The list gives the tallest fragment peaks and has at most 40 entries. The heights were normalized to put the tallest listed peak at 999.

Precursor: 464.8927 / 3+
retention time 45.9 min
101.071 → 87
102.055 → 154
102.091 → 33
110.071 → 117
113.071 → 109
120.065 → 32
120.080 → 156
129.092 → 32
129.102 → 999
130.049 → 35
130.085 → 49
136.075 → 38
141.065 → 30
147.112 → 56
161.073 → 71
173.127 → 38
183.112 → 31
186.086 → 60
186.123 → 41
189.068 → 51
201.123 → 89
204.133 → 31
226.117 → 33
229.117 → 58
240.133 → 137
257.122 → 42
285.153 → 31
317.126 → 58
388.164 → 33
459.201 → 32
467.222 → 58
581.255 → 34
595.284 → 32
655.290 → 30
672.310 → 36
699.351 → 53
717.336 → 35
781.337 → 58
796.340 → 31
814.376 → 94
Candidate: ANEALIAEM[+15.9949]ETGK, 90%
Mods: oxidation on M9; Chemical formula: C57H97N15O23S; Theoretical neutral mass: 1391.6602 Da; Error: -2.9 ppm; Explained intensity: 48%; Neutral mass: 1391.656 Da; Order not fixed by the main ion series: A1-N2, E3-I6, A7-E8, M9-T11
Marked peaks: 147.112 = y1, 204.133 = y2, 581.255 = y5, 781.337 = y7, 186.086 = b2, 129.102 = y1-H2O, 130.085 = y1-NH3, 186.123 = y2-H2O, 717.336 = y7-CH4SO, 595.284 = y11-H2O²⁺, 102.055 = immonium E

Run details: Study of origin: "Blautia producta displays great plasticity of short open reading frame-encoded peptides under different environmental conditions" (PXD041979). The sample analysed here came from Blautia producta ATCC 27340 = DSM 2950. Sample details: strain: DSM 2950; genome: CP039126; material: cells; time: exponential phase; medium: YCFA; extract: low-molecular-weight fraction, basic depletion (ACN/TEAB). Digested with trypsin. The technique used to fragment the peptides was HCD.